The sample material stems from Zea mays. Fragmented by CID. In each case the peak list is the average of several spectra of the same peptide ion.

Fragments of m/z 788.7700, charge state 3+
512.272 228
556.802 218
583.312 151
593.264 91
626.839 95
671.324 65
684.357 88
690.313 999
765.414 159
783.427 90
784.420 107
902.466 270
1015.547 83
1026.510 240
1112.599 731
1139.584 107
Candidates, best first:
- AAAAAGVATVQDLLPLLVPSAMER - 0.90
Modifications: none | Share of listed intensity explained: 93% | Backbone bonds with an ion: 11 of 23
Interpreted peaks:
ion	m/z
y6	690.313
y10	1112.599
y8	902.466
b12	1026.510
b7	512.272
y10^2	556.802
b10-18	765.414
b8	583.312
b13	1139.584
y5	593.264
b10	783.427
b9	684.357
y9	1015.547